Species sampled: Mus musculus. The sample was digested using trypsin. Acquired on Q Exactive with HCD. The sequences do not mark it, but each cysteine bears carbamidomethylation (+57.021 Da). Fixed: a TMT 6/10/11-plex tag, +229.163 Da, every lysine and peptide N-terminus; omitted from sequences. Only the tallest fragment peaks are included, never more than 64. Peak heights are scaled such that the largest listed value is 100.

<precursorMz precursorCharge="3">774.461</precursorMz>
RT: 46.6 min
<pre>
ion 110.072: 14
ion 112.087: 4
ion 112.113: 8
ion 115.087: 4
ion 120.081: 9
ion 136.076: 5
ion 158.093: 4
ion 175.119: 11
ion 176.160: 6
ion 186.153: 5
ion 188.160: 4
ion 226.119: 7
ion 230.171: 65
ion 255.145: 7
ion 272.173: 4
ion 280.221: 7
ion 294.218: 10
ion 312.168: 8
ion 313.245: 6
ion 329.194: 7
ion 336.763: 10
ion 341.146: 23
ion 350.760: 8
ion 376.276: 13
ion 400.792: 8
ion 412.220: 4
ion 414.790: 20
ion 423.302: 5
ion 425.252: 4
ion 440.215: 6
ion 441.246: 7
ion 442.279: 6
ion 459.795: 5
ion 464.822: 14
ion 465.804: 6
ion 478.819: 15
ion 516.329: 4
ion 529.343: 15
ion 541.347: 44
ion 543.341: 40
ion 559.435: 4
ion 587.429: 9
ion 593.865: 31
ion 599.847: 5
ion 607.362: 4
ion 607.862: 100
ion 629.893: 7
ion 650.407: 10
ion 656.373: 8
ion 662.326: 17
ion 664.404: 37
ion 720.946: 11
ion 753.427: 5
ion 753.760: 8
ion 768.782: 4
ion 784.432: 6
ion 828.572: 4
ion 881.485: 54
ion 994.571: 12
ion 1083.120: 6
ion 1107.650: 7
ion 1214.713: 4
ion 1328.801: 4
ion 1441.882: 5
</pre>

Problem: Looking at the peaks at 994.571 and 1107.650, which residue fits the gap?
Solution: Observed 113.079, residue mass 113.084, matched to leucine or isoleucine (L/I).

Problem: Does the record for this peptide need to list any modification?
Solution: The answer is no.

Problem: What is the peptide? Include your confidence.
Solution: KLQQEELLPQDVLGPR
ID confidence: 0.99
Alternative assignments: n/a

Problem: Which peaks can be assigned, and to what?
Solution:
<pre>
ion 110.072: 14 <?>
ion 112.087: 4 <immonium R-NH3>
ion 112.113: 8 <?>
ion 115.087: 4 <?>
ion 120.081: 9 <?>
ion 136.076: 5 <?>
ion 158.093: 4 <y1-NH3>
ion 175.119: 11 <y1>
ion 176.160: 6 <?>
ion 186.153: 5 <?>
ion 188.160: 4 <?>
ion 226.119: 7 <internal-PQ>
ion 230.171: 65 <intact tag>
ion 255.145: 7 <y2-NH3>
ion 272.173: 4 <y2>
ion 280.221: 7 <?>
ion 294.218: 10 <b1^2>
ion 312.168: 8 <y3-NH3>
ion 313.245: 6 <?>
ion 329.194: 7 <y3>
ion 336.763: 10 <?>
ion 341.146: 23 <internal-PQD>
ion 350.760: 8 <b2^2>
ion 376.276: 13 <?>
ion 400.792: 8 <?>
ion 412.220: 4 <?>
ion 414.790: 20 <b3^2>
ion 423.302: 5 <?>
ion 425.252: 4 <y4-NH3>
ion 440.215: 6 <internal-PQDV>
ion 441.246: 7 <y8^2>
ion 442.279: 6 <y4>
ion 459.795: 5 <?>
ion 464.822: 14 <?>
ion 465.804: 6 <?>
ion 478.819: 15 <b4^2>
ion 516.329: 4 <?>
ion 529.343: 15 <?>
ion 541.347: 44 <y5>
ion 543.341: 40 <b5^2>
ion 559.435: 4 <a1>
ion 587.429: 9 <b1>
ion 593.865: 31 <?>
ion 599.847: 5 <?>
ion 607.362: 4 <?>
ion 607.862: 100 <b6^2>
ion 629.893: 7 <?>
ion 650.407: 10 <?>
ion 656.373: 8 <y6>
ion 662.326: 17 <?>
ion 664.404: 37 <b7^2>
ion 720.946: 11 <b8^2>
ion 753.427: 5 <?>
ion 753.760: 8 <?>
ion 768.782: 4 <precursor-NH3^3>
ion 784.432: 6 <y7>
ion 828.572: 4 <b3>
ion 881.485: 54 <y8>
ion 994.571: 12 <y9>
ion 1083.120: 6 <?>
ion 1107.650: 7 <y10>
ion 1214.713: 4 <b6>
ion 1328.801: 4 <?>
ion 1441.882: 5 <?>
</pre>

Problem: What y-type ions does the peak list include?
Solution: y1, y2, y3, y4, y5, y6, y7, y8, y9 and y10.